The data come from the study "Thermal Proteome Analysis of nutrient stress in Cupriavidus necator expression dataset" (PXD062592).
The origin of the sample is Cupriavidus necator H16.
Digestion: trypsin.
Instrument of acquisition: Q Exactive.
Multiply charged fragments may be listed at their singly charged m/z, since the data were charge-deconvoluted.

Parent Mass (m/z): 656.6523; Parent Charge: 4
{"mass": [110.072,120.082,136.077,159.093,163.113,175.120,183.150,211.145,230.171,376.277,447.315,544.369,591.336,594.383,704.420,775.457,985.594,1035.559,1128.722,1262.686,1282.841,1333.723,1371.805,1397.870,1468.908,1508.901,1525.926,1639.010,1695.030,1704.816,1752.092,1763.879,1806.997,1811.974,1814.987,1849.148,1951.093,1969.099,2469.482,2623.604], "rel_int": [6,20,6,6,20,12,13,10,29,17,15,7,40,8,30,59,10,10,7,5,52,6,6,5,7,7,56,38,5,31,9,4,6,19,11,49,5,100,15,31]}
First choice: [TMT6plex]-FVDLAPLIGADAK[TMT6plex]PGRPAK[TMT6plex]
Estimated probability: 0.99
Mods: a TMT 6/10/11-plex tag on the N-terminus, a TMT 6/10/11-plex tag on K13 and a TMT 6/10/11-plex tag on K19
Elemental formula: C113[13C]12H206N27[15N]3O30
Error: -1.1 ppm
Backbone bonds with an ion: 12 of 18
Source protein: AsmA family protein (asmA, Q0K7Z2)
Residues: 393-411
Labelled peaks:
- b5, 775.457
- y11, 1525.926
- y8, 1282.841
- y14, 1849.148
- b3, 591.336
- y12, 1639.010
- precursor, 2623.604
- b4, 704.420
- whole tag, 230.171
- imm F, 120.082
- y1, 376.277
- y2, 447.315
- int. PL-CO, 183.150
- int. PL, 211.145
- b7, 985.594
- y13, 1752.092
- y3, 544.369
- y11-NH3, 1508.901
- y10, 1468.908
- y9, 1397.870